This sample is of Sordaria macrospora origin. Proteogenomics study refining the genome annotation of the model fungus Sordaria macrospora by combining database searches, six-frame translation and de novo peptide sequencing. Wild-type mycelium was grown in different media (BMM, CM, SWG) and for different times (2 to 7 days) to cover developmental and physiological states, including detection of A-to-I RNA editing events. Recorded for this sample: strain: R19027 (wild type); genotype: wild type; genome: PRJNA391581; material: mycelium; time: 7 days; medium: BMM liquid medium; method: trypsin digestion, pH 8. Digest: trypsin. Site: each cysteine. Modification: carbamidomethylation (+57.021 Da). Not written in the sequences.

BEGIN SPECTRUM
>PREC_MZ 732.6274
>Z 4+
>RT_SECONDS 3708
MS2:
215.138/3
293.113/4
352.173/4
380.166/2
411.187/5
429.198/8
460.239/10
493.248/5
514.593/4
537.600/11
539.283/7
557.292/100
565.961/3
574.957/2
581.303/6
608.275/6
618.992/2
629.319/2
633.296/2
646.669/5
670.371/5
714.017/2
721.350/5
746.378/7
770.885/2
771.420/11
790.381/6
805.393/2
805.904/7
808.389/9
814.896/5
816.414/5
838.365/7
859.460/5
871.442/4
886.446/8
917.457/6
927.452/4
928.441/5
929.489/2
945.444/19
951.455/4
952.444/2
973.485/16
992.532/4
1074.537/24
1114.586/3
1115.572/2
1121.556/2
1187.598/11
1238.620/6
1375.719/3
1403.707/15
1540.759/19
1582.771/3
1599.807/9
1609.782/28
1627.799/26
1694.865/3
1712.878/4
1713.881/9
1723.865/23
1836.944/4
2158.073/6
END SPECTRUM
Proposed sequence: GANHLDLSHPTIFHSLLTSDTLPPSEK, 0.99
Chemical formula: C130H203N35O42; From protein: Cytochrome P450 (SMACR_05258, A0A8S8ZUG8); Location: 290-316; Taxon: Sordaria macrospora; Observed mass: 2926.480 Da; Stretches of unproven order: G1-H4, P10-F13, P24-K27
Peak identities: 460.239 is y4, 557.292 is y5, 670.371 is y6, 771.420 is y7, 886.446 is y8, 973.485 is y9, 1074.537 is y10, 1187.598 is y11, 380.166 is b4, 493.248 is b5, 608.275 is b6, 721.350 is b7, 808.389 is b8, 945.444 is b9, 1403.707 is b13, 1540.759 is b14, 770.885 is b14++, 1627.799 is b15, 539.283 is y5-H2O, 352.173 is b7-H2O++, 790.381 is b8-H2O, 927.452 is b9-H2O, 928.441 is b9-NH3, 1238.620 is b12-H2O, 1609.782 is b15-H2O, 805.393 is b15-H2O++, 1723.865 is b16-NH3, 1836.944 is b17-NH3, 917.457 is a9, 215.138 is internal TI, 411.187 is internal PPSE
Probable second peptide in the scan: HSEEIQNLMGQLENANQIK [z=3] - 816.414 is y7, 838.365 is b7, 1114.586 is y10, 1713.881 is y15